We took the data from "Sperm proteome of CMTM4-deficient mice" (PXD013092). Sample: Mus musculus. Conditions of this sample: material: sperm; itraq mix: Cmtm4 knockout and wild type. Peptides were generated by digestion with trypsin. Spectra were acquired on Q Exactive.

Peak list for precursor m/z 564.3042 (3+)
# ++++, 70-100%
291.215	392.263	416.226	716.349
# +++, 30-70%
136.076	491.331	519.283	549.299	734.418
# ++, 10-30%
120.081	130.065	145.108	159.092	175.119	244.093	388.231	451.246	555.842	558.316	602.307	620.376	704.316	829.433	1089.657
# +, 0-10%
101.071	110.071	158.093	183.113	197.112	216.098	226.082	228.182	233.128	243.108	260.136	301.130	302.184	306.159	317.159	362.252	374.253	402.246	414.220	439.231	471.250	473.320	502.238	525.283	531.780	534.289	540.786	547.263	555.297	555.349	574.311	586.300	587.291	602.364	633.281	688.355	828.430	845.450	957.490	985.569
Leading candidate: (+144.10)-DGVWNLQNEVTK(+144.10)
Assignment confidence: 0.99
Formula: C69[13C]6H119N19[15N]2O23
Calculated mass: 1689.8930 Da
Source protein: Pre-mRNA-processing-splicing factor 8 (Prpf8, Q99PV0)
Protein positions: 1211-1222
Organism: Mus musculus
Order not fixed by the main ion series: none
Fragment matches: Imm-Q = 101.07, tag ion = 145.11, Imm-W = 159.09, internal NE-CO = 216.10, internal NE-H2O = 226.08, internal QN = 243.11, internal NE = 244.09, b1 = 260.14, y1 = 291.22, internal WN = 301.13, b2 = 317.16, y2-H2O = 374.25, a3 = 388.23, y2 = 392.26, b3 = 416.23, y3-H2O = 473.32, y3 = 491.33, a4 = 574.31, b4 = 602.31, y4-H2O = 602.36, y4 = 620.38, a5 = 688.36, b5 = 716.35, y5 = 734.42, b6 = 829.43, y6-NH3 = 845.45, b7 = 957.49